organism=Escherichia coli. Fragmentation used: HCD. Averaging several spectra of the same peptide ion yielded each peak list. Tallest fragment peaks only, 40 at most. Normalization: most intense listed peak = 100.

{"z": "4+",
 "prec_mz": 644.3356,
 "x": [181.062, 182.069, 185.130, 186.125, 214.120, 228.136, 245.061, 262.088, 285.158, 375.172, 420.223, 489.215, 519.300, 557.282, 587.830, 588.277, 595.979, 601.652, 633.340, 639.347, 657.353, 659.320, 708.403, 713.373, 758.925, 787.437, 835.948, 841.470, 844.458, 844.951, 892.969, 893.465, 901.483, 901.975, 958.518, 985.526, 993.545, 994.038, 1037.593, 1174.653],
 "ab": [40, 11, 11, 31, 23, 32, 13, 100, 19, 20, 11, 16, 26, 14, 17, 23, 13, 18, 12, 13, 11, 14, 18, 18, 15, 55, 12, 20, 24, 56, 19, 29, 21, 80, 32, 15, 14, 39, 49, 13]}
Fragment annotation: 420.223 (y4+), 557.282 (y5+ +H), 713.373 (y7+ +GV), 841.470 (y8+ +K), 1037.593 (y10+ +PV), 519.300 (y10++), 1174.653 (y11+ +H), 587.830 (y11++), 708.403 (y13++ +LQ), 758.925 (y14++ +T), 787.437 (y15++ +G), 844.951 (y16++ +N[+0.9840]), 901.975 (y17++ +N), 601.652 (y17+++), 958.518 (y18++ +L), 639.347 (y18+++), 994.038 (y19++ +A), 262.088 (b2+ +NM[+15.9949]), 375.172 (b3+ +I), 489.215 (b4+ +N), 659.320 (b6+ +VA), 835.948 (y16-H2O++), 892.969 (y17-H2O++), 893.465 (y17-NH3++), 985.526 (y19-NH3++), 245.061 (b2-NH3+), 185.130 (internal-AL), 186.125 (internal-KG), 214.120 (internal-NV), 228.136 (internal-IN), 285.158 (internal-NVA)
Call: NM[+15.9949]INVALNN[+0.9840]GTLQHPVKGVHTGSR [probable, 85%] / NM[+15.9949]INVALN[+0.9840]NGTLQHPVKGVHTGSR [unlikely, 10%]
Modified residues: oxidation on M2 and deamidation on N9; Molecular formula: C108H180N36O35S; Theoretical neutral mass: 2573.3133 Da; Share of listed intensity explained: 83%; Cleavages seen: 16 of 23; Source protein: Small ribosomal subunit protein uS5 (rpsE, P0A7W1); Location: 70-93; Organism: Escherichia coli; Residues the ladder does not order: N1-M2, L12-Q13, P15-V16, G18-V19, T21-R24